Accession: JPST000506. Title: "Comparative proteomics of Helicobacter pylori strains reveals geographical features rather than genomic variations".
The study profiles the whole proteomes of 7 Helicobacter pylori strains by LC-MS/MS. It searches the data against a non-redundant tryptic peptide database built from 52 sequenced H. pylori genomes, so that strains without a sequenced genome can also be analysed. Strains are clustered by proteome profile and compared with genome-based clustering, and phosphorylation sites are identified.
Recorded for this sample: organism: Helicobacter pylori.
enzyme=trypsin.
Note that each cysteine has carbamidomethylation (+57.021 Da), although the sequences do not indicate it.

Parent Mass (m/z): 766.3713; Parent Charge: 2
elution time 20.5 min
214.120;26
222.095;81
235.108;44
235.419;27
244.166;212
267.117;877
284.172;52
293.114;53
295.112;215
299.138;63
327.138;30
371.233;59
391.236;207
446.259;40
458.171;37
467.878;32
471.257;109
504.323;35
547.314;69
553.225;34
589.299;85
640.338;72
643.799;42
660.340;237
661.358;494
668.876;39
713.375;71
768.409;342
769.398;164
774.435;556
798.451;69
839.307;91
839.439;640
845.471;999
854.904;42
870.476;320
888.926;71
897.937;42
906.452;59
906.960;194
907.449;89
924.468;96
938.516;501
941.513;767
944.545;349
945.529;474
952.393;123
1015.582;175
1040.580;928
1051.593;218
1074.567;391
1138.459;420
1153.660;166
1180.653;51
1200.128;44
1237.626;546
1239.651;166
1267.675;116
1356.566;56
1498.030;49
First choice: MYYEFFFIFPK - very strong, 99%
PTMs: none; Formula: C81H102N12O16S; Calculated monoisotopic mass: 1530.7257 Da; Error: +1.5 ppm; Intensity explained: 24%; Backbone bonds with an ion: 7 of 10; Taxon: Helicobacter pylori; Precursor neutral mass: 1530.728 Da; Residues whose order the peaks leave open: M1-Y2, P10-K11
Ion assignments: {"y2": 244.166, "a2": 267.117, "b2": 295.112, "y3": 391.236, "b3": 458.171, "y4": 504.323, "y6": 798.451, "y7": 945.529, "y8": 1074.567, "y9": 1237.626}
Probably co-isolated: APYTNLPIAVLVNGGSASASEIVAGALQDHK/4 at m/z 766.66, with y2 284.172, y5 640.338, b6 660.340, y8 839.439, b8 870.476, b9 941.513, b10 1040.580, y10 1051.593, b11 1153.660